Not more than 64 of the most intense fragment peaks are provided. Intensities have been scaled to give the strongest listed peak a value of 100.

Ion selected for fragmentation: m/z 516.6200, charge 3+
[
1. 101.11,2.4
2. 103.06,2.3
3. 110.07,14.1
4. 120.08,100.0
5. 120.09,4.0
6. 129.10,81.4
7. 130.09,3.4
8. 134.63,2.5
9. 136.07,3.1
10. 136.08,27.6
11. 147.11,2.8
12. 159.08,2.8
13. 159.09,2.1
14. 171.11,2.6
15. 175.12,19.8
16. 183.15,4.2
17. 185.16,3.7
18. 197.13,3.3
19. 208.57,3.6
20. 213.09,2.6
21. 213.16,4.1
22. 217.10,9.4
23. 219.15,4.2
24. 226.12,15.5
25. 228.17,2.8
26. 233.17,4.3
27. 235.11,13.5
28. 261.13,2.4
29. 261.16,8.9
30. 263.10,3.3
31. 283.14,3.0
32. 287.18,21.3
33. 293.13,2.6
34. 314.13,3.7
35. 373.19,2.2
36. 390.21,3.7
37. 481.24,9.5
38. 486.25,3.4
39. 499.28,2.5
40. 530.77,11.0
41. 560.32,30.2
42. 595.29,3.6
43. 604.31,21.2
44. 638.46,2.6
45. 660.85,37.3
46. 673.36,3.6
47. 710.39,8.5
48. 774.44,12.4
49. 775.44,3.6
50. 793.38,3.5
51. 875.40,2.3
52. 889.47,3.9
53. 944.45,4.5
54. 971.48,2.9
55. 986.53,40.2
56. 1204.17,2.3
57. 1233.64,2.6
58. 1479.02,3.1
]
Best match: KVLFVGESDIRER
Probability: 0.90
Molecular formula: C68H114N20O21; Monoisotopic mass: 1546.8467 Da; Cleavages seen: 7 of 12; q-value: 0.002; Source protein: HCLS1-binding protein 3 (HS1BP3, Q53T59); Position in protein: 96-108; Species: Homo sapiens; Stretches of unproven order: G6-D9, I10-E12
Fragment assignments: 101.11 (a1); 120.08 (immonium F); 175.12 (y1); 228.17 (b2); 287.18 (y4++); 481.24 (y8++); 530.77 (y9++); 604.31 (y10++); 660.85 (y11++); 710.39 (y12++); 944.45 (y8-NH3)
Probably mixed in: FDGNKPDTLGLNTR, 3+, precursor 516.60. Ions: 263.10 (b2); 390.21 (y3); 560.32 (y5); 774.44 (y7); 875.40 (b8); 889.47 (y8); 986.53 (y9)

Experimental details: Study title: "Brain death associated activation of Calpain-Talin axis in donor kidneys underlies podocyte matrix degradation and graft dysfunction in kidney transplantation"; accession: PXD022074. Biological source: Homo sapiens. Recorded for this sample: run type: fraction series; material: kidney cortex biopsy, pooled; fraction: gel slice 13. Enzyme used for proteolysis: trypsin. The experiment used Q Exactive HF as its mass spectrometer.